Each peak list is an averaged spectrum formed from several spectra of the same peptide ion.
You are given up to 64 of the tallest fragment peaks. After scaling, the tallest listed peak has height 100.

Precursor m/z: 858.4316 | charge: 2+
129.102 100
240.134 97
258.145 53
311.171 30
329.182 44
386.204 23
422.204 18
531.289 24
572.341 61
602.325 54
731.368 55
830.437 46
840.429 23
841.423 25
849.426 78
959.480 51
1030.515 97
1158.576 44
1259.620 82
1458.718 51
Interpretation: EKAQTQAEVEAQQQK
Conf.: confident
Runners-up: none found
Molecular formula: C70H118N22O28; Matched intensity: 88%; Bond coverage: 10 of 14; Protein: Type I restriction enzyme EcoKI endonuclease subunit (hsdR, P08956)
Peak identities:
129.102 100 y1-H2O
240.134 97 b2-H2O
258.145 53 b2
311.171 30 b3-H2O
329.182 44 b3
386.204 23 y3-NH3
422.204 18 n/a
531.289 24 y4
572.341 61 n/a
602.325 54 y5
731.368 55 y6
830.437 46 y7
840.429 23 n/a
841.423 25 n/a
849.426 78 precursor-H2O++
959.480 51 y8
1030.515 97 y9
1158.576 44 y10
1259.620 82 y11
1458.718 51 y13

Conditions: Organism: Escherichia coli. Peptide fragmentation: HCD.